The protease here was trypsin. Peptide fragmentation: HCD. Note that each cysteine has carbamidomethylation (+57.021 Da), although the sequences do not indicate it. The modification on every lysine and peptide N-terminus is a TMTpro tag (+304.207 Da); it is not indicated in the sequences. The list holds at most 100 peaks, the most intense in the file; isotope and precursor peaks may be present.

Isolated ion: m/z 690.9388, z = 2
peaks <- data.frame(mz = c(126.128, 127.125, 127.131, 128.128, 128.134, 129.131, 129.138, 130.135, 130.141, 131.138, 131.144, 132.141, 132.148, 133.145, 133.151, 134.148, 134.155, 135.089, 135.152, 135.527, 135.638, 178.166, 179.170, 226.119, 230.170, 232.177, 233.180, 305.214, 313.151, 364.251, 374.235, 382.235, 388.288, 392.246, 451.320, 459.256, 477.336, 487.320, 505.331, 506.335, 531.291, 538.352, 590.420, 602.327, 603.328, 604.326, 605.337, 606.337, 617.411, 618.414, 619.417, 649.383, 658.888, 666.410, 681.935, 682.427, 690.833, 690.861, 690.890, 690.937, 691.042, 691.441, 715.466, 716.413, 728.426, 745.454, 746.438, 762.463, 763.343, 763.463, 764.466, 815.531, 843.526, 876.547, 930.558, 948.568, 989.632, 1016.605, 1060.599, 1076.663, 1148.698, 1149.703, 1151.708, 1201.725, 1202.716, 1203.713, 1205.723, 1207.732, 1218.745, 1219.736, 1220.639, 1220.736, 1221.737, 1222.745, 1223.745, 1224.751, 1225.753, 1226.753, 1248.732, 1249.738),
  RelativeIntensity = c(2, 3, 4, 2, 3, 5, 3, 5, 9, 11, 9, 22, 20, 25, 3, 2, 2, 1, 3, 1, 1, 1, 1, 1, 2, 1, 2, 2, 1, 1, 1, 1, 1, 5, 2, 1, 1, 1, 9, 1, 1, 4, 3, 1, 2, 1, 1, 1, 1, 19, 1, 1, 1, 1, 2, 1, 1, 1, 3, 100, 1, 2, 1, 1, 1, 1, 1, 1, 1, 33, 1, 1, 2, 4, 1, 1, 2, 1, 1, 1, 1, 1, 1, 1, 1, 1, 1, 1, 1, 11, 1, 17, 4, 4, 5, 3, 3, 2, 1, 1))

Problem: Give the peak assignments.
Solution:
- 451.320: y1
- 538.352: y2
- 666.410: y3
- 763.463: y4
- 382.235: y4^2
- 876.547: y5
- 989.632: y6
- 392.246: b1
- 505.331: b2
- 618.414: b3
- 715.466: b4
- 843.526: b5
- 930.558: b6
- 649.383: y3-NH3
- 745.454: y4-H2O
- 746.438: y4-NH3
- 487.320: b2-H2O
- 364.251: a1
- 477.336: a2
- 590.420: a3
- 815.531: a5
- 681.935: prec-H2O^2
- 682.427: prec-NH3^2
- 690.937: prec^2
- 226.119: internal-PQ
- 313.151: internal-PQS
- 305.214: whole tag
- 126.128: reporter ion
- 127.125: reporter ion
- 127.131: reporter ion
- 128.128: reporter ion
- 128.134: reporter ion
- 129.131: reporter ion
- 129.138: reporter ion
- 130.135: reporter ion
- 130.141: reporter ion
- 131.138: reporter ion
- 131.144: reporter ion
- 132.141: reporter ion
- 132.148: reporter ion
- 133.145: reporter ion
- 133.151: reporter ion
- 134.148: reporter ion
- 134.155: reporter ion
- 135.152: reporter ion
- 506.335: b2 isotope
- 619.417: b3 isotope
- 691.441: prec^2 isotope
- 764.466: y4 isotope

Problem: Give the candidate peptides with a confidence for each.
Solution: SLLPQSK
Certainty: 99%

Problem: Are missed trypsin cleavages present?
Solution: None present.

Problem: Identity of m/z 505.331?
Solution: m/z 505.331 is due to b2, that is, the first 2 residues (SL), charge 1+.